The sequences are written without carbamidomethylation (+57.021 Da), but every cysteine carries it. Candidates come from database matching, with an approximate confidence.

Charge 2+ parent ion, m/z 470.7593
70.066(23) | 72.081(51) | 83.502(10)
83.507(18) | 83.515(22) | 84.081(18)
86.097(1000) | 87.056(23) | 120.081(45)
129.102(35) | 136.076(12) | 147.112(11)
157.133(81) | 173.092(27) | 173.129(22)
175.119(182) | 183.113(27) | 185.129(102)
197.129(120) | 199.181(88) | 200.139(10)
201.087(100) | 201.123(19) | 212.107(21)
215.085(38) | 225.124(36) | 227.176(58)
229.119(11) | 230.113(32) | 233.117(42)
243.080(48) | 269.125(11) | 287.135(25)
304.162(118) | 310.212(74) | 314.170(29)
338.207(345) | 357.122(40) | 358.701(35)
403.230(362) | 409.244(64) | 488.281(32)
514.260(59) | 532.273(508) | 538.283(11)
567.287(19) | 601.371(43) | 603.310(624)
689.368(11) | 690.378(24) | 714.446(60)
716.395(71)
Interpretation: (-17.03)-QLLAEVER, 0.99
Molecular formula: C41H69N11O14
Mass error: +1.6 ppm
Order not fixed by the main ion series: Q1-L2
Peak labels:
imm L/I: 86.097
y5: 603.310
y4: 532.273
y3: 403.230
b3: 338.207
y1: 175.119
a2: 197.129
y2: 304.162
int(LA): 185.129
int(AE): 201.087
int(LL-28): 199.181
int(LA-28): 157.133
a3: 310.212
y6: 716.395
b4: 409.244
y4-18: 514.260
int(LL): 227.176
imm V: 72.081
b2: 225.124
y6^2+: 358.701
int(LAE): 314.170
int(AE-28): 173.092
y2-17: 287.135
int(EV-28): 201.123
int(EV): 229.119
b5: 538.283

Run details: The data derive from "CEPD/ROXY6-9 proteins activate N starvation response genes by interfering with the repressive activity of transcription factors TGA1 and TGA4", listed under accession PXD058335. Organism of origin: Arabidopsis thaliana. Protease: trypsin. Note that the instrument was Q Exactive HF. These are deconvoluted peaks, so an ion of higher charge, the precursor included, can appear at its 1+ m/z.